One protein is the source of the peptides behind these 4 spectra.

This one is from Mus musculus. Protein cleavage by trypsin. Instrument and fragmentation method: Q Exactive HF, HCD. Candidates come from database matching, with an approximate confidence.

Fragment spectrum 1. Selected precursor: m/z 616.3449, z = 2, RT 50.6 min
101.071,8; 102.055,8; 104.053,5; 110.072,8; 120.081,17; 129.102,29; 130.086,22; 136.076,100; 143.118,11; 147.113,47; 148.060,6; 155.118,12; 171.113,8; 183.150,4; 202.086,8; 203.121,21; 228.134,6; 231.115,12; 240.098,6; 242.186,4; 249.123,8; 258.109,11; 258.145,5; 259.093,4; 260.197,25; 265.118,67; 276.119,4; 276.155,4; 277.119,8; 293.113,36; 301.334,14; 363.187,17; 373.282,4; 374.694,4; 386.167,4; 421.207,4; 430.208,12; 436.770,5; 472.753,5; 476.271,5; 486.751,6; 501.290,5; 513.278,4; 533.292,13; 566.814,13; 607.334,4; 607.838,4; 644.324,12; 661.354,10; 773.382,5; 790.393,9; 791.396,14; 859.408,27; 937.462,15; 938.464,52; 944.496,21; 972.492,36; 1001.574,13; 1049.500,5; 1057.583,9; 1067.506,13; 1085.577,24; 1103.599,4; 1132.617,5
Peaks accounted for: [(147.113, "y1 +K"), (260.197, "y2 +L"), (373.282, "y3 +I"), (436.770, "y7^2"), (1001.574, "y8 +E"), (501.290, "y8^2"), (1132.617, "y9 +M"), (566.814, "y9^2"), (231.115, "b2 +VM"), (644.324, "b5 +EQR"), (859.408, "b7 +SQ"), (430.208, "b7^2"), (972.492, "b8 +I"), (486.751, "b8^2"), (1085.577, "b9 +L"), (129.102, "y1-H2O"), (130.086, "y1-NH3"), (242.186, "y2-H2O"), (421.207, "b7-H2O^2"), (203.121, "a2"), (944.496, "a8"), (1057.583, "a9"), (607.334, "precursor-H2O^2"), (607.838, "precursor-NH3^2"), (101.071, "imm(Q)"), (102.055, "imm(E)"), (104.053, "imm(M)")]
Best match: VMEQRSQILK (confidence 99%)

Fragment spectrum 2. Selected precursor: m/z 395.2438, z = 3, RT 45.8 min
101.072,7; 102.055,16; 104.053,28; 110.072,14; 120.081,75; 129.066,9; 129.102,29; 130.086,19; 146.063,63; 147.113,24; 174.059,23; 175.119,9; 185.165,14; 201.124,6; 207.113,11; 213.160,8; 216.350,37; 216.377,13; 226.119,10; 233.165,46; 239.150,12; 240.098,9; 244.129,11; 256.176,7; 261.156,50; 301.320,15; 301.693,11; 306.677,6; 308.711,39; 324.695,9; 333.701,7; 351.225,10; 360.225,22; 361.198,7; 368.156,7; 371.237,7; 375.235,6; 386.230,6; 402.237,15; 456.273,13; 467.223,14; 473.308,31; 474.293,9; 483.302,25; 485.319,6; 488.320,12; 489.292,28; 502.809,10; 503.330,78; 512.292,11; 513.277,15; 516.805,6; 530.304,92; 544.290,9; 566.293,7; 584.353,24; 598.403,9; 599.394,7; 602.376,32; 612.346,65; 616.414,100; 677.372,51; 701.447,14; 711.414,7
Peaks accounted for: [(147.113, "y1 +K"), (261.156, "y2 +N"), (360.225, "y3 +V"), (473.308, "y4 +I"), (256.176, "b2 +VR"), (483.302, "b4 +LN"), (612.346, "b5 +E"), (306.677, "b5^2"), (711.414, "b6 +V"), (129.102, "y1-H2O"), (130.086, "y1-NH3"), (244.129, "y2-NH3"), (239.150, "b2-NH3"), (120.081, "b2-NH3^2"), (584.353, "a5"), (513.277, "internal-RLNE"), (102.055, "imm(E)")]
Best match: VRLNEVIVNK (confidence 99%)

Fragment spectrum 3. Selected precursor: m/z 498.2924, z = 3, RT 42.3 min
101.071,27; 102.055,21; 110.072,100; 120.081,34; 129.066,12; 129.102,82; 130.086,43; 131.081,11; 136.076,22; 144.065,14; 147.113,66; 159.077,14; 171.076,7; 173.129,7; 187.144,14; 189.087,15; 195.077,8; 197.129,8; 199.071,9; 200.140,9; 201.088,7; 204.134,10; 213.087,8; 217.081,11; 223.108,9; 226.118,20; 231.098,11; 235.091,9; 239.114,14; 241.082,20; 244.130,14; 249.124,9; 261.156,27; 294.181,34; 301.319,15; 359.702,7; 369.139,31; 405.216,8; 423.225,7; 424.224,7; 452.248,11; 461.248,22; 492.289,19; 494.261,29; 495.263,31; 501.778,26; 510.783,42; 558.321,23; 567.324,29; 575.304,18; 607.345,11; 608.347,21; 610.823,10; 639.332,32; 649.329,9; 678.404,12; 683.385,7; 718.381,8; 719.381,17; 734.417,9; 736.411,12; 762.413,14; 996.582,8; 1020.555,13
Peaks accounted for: [(147.113, "y1 +K"), (261.156, "y2 +N"), (131.081, "y2^2"), (239.114, "b2 +HT"), (678.404, "b6"), (461.248, "b8^2 +NE"), (1020.555, "b9 +V"), (510.783, "b9^2"), (567.324, "b10^2 +I"), (129.102, "y1-H2O"), (130.086, "y1-NH3"), (244.130, "y2-NH3"), (452.248, "b8-H2O^2"), (501.778, "b9-H2O^2"), (558.321, "b10-H2O^2"), (608.347, "b11-NH3^2"), (492.289, "precursor-H2O^3"), (102.055, "imm(E)"), (110.072, "imm(H)")]
Best match: HTAVRLNEVIVNK (confidence 99%)

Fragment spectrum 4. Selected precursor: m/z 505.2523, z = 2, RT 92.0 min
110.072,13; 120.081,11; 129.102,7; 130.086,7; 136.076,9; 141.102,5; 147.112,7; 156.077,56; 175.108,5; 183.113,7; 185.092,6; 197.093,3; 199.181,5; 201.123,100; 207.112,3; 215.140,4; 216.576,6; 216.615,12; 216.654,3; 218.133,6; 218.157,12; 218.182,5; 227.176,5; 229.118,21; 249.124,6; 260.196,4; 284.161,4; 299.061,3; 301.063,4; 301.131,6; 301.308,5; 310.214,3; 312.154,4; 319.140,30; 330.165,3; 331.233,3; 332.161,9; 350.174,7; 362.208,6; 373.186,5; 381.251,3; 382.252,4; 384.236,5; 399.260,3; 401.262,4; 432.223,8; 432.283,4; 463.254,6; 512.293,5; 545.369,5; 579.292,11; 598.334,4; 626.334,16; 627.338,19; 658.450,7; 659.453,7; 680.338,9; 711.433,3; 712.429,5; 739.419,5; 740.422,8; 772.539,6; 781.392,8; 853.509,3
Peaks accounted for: [(156.077, "y1 +H"), (319.140, "y2 +Y"), (432.223, "y3 +L"), (579.292, "y4 +F"), (680.338, "y5 +T"), (781.392, "y6 +T"), (229.118, "b2 +DL"), (330.165, "b3 +T"), (301.131, "y2-H2O"), (312.154, "b3-H2O"), (201.123, "a2"), (215.140, "internal-LT"), (249.124, "internal-TF"), (362.208, "internal-TFL"), (463.254, "internal-LTTF"), (110.072, "imm(H)"), (120.081, "imm(F)"), (136.076, "imm(Y)")]
Best match: DLTTFLYH (confidence 99%)

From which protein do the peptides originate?
Solute carrier family 12 member 5 (Slc12a5, Q91V14).

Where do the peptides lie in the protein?
DLTTFLYH (897-904), VMEQRSQILK (931-940), HTAVRLNEVIVNK (1073-1085), VRLNEVIVNK (1076-1085).

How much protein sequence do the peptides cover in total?
3% (31 of 1138 residues).